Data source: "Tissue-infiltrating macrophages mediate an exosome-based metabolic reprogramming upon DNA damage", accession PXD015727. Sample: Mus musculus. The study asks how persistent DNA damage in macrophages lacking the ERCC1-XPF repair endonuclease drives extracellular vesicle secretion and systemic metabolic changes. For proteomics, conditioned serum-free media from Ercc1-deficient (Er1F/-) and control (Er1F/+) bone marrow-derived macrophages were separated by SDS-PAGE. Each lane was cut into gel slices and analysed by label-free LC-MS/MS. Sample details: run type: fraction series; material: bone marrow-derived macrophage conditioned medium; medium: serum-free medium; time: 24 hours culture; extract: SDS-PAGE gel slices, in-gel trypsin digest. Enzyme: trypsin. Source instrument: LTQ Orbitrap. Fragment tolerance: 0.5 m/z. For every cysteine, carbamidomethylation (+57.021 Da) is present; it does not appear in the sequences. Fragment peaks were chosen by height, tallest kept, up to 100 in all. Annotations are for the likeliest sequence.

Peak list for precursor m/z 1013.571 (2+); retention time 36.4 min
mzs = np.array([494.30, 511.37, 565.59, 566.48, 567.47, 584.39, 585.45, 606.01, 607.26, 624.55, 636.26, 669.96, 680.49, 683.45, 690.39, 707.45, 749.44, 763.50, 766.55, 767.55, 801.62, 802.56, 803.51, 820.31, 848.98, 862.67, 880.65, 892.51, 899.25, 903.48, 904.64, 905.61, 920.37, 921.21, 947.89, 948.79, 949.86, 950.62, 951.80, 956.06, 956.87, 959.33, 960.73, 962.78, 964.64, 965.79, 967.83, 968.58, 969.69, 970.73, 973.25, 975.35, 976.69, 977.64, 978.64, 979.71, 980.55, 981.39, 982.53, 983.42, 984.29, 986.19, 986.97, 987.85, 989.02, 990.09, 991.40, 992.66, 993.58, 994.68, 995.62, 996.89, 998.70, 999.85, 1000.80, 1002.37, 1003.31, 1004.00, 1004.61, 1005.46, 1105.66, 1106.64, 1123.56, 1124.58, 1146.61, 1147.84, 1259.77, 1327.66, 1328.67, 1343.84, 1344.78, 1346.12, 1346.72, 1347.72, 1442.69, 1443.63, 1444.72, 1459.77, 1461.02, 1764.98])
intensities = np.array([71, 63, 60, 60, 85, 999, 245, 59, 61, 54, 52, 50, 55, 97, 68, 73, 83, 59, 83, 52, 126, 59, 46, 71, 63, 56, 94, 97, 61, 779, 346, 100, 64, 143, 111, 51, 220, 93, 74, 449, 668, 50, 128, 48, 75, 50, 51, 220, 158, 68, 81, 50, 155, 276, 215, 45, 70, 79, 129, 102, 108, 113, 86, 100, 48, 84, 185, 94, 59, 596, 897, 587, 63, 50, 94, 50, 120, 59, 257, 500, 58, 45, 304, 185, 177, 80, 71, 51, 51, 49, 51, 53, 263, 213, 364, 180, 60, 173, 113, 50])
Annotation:
584.39 → y5
683.45 → y6 +V
903.48 → y8 +GY
1146.61 → y10 +KD
1259.77 → y11 +L
1346.72 → y12 +S
1459.77 → y13 +I
892.51 → y16 2+ +PLL
956.06 → y18 2+ +AG
680.49 → b7
1123.56 → b11
1343.84 → b13 +GY
1442.69 → b14 +V
749.44 → b8-H2O
1105.66 → b11-H2O
980.55 → a10
1004.61 → precursor-H2O 2+
1005.46 → precursor-NH3 2+
585.45 → y5 isotope
904.64 → y8 isotope
1124.58 → b11 isotope
1344.78 → b13 isotope
1347.72 → y12 isotope
1443.63 → b14 isotope
Top candidate: DAGPLLISLKDGYVPPKSR (confidence 99%)
PTMs: none | Theoretical neutral mass: 2025.1259 Da | Bond coverage: 9 of 18 | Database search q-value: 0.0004 | Protein's organism: Mus musculus | Observed mass: 2025.127 Da